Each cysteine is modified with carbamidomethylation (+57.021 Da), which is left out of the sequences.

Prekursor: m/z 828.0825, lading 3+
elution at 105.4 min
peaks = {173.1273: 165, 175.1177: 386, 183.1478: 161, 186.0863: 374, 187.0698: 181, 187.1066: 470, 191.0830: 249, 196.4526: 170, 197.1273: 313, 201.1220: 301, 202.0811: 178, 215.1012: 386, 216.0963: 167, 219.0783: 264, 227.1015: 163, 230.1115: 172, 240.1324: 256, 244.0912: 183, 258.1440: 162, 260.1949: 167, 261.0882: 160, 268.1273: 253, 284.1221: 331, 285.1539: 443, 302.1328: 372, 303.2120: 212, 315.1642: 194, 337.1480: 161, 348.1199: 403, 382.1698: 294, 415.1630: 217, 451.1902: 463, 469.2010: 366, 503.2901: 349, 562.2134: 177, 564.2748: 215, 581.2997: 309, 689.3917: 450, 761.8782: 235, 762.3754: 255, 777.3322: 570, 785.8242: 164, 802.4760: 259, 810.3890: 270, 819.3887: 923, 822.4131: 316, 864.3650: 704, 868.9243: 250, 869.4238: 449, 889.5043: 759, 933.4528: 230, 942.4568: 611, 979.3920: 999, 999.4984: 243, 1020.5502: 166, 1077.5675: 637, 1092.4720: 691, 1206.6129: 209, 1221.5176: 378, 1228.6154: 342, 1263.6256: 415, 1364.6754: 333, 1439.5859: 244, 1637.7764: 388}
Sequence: QGVNSIFVN(+0.98)GTTGEGMSLSVAERK
ID confidence: very strong, 98%
Calculated monoisotopic mass: 2481.2170 Da
Precursor mass error: +3.5 ppm
Cleavages seen: 16 of 23
Observed mass: 2481.226 Da
Stretches of unproven order: Q1-G2, N4-I6, G10-T11, S19-V20, A21-E22, R23-K24
Annotation: {"303.2120": "y2", "503.2901": "y4", "689.3917": "y6", "802.4760": "y7", "889.5043": "y8", "1020.5502": "y9", "1077.5675": "y10", "1206.6129": "y11", "1263.6256": "y12", "1364.6754": "y13", "761.8782": "y15++", "1637.7764": "y16", "819.3887": "y16++", "868.9243": "y17++", "942.4568": "y18++", "186.0863": "b2", "285.1539": "b3", "810.3890": "y16-H2O++", "933.4528": "y18-H2O++", "268.1273": "b3-NH3", "382.1698": "b4-NH3", "469.2010": "b5-NH3", "581.2997": "b6-H2O", "173.1273": "int SI-CO", "187.0698": "int GE", "187.1066": "int SV", "191.0830": "int MS-CO", "201.1220": "int SI", "202.0811": "int NS", "215.1012": "int VN(+0.98)", "219.0783": "int MS", "240.1324": "int SVA-H2O", "244.0912": "int GEG", "258.1440": "int SVA", "315.1642": "int NSI", "762.3754": "y15++ isotope", "869.4238": "y17++ isotope"}

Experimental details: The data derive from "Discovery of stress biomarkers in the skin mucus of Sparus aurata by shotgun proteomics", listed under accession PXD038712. Source organism: Sparus aurata. Experimental condition: material: skin mucus; treatment: hypoxia. Proteolysis: trypsin. Spectrometer: Q Exactive.